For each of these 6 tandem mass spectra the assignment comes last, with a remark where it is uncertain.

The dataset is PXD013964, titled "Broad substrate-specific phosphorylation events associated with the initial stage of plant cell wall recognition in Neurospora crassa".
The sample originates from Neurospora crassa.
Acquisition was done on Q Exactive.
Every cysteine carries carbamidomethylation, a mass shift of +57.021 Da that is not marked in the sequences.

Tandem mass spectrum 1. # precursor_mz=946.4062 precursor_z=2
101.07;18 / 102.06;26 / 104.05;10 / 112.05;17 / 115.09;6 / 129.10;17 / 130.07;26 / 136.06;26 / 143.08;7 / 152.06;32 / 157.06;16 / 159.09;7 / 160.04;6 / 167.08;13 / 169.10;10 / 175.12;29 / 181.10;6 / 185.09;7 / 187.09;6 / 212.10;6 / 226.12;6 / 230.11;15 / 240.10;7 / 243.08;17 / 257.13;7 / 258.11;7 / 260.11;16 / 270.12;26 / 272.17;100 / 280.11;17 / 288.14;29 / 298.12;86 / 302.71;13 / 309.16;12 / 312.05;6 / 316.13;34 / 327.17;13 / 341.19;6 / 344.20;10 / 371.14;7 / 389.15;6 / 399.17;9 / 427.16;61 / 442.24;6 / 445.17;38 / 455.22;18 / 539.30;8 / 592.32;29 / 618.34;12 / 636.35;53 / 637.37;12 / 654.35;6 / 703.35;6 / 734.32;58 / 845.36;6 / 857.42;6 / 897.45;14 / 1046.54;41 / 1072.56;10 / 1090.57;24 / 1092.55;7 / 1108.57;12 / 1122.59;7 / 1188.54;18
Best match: EWEMQPTQQPPTS(ph)PR - almost certain
Explained intensity: 61%; Bonds covered: 6 of 14; Stretches of unproven order: E1-W2, M4-Q5, P6-Q9, P10-S13
What each peak is: 175.12 -> y1 | 272.17 -> y2 | 734.32 -> y6 | 1188.54 -> y10 | 316.13 -> b2 | 445.17 -> b3 | 341.19 -> y3-H3PO4 | 442.24 -> y4-H3PO4 | 539.30 -> y5-H3PO4 | 636.35 -> y6-H3PO4 | 845.36 -> y7-NH3 | 1090.57 -> y10-H3PO4 | 298.12 -> b2-H2O | 427.16 -> b3-H2O | 102.06 -> a1 | 288.14 -> a2 | 212.10 -> int(TQ-H2O) | 226.12 -> int(QP) | 230.11 -> int(TQ) | 257.13 -> int(QQ) | 260.11 -> int(MQ) | 309.16 -> int(QPT-H2O) | 327.17 -> int(QPT) | 371.14 -> int(EMQ-H2O) | 389.15 -> int(EMQ) | 455.22 -> int(QPTQ) | 101.07 -> immonium Q | 104.05 -> immonium M | 159.09 -> immonium W

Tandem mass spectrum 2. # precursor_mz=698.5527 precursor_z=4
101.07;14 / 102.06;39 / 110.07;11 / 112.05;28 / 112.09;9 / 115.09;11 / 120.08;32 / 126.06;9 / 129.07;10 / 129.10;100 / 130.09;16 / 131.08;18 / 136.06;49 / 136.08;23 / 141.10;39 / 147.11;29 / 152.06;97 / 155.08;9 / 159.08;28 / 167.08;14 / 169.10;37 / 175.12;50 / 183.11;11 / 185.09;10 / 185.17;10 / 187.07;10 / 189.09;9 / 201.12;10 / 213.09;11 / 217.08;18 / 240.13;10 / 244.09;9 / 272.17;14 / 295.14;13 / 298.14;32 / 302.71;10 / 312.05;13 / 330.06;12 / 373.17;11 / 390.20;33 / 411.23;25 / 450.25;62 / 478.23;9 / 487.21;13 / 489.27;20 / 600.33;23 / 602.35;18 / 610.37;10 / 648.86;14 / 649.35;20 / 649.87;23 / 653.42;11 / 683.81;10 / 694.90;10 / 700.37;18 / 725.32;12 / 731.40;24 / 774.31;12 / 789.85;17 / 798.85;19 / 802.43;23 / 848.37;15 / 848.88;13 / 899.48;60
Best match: unidentified

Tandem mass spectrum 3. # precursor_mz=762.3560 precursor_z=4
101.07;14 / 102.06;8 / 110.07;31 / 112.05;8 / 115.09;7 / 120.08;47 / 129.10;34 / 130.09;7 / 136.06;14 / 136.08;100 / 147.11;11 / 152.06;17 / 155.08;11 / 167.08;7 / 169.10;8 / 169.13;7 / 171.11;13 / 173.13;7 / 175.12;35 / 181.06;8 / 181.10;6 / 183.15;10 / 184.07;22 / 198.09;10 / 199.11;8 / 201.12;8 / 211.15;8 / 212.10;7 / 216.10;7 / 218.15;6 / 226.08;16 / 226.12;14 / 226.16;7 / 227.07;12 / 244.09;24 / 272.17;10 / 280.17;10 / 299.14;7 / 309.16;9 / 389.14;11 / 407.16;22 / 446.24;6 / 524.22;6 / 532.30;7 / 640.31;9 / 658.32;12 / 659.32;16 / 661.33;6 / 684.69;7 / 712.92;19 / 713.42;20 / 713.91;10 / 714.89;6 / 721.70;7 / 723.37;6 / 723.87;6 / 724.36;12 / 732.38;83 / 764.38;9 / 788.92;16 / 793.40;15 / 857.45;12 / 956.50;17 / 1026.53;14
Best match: none found

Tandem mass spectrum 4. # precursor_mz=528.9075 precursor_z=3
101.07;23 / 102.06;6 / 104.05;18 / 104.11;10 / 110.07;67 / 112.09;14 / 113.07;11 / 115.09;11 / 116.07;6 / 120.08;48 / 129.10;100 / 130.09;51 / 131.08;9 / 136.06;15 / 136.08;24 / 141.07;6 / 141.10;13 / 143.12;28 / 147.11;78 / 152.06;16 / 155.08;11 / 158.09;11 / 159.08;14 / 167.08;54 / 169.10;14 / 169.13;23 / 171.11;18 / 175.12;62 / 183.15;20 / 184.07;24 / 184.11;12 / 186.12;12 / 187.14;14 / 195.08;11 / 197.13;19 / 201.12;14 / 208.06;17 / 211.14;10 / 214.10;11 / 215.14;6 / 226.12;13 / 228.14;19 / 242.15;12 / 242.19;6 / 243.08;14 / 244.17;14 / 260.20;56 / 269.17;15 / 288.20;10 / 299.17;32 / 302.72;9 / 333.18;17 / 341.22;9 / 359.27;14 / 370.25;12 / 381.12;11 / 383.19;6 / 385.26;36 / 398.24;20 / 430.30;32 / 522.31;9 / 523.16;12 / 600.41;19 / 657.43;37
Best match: unknown

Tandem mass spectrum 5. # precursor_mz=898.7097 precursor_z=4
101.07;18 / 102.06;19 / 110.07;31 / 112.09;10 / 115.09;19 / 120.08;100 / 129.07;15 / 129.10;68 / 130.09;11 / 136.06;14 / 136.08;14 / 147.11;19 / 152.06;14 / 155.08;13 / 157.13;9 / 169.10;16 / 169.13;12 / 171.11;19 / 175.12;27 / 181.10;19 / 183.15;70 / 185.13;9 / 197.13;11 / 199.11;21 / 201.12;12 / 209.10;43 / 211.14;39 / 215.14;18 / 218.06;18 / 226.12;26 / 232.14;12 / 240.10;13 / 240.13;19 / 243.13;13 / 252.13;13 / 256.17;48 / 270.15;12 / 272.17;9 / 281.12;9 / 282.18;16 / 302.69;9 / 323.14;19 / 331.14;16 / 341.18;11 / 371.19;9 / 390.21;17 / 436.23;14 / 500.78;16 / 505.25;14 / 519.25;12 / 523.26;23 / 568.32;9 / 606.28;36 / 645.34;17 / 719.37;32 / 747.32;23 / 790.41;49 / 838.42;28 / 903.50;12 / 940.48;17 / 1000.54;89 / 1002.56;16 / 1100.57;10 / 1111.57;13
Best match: unknown

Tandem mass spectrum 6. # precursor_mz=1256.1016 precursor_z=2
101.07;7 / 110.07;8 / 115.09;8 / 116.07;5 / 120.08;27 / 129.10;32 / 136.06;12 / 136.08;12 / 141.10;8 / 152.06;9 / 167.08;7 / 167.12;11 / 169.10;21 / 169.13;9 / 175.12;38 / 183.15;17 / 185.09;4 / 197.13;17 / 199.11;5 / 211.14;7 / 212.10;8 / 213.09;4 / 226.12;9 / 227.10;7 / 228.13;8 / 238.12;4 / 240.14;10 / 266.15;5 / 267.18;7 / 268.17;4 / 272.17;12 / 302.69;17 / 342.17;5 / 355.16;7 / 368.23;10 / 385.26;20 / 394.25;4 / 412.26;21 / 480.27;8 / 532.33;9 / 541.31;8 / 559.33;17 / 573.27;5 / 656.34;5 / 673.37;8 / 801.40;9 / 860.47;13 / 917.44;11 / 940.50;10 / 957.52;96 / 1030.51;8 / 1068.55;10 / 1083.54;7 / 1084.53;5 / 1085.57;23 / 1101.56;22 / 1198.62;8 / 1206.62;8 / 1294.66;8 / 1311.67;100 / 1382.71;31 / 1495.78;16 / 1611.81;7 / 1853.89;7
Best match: not identified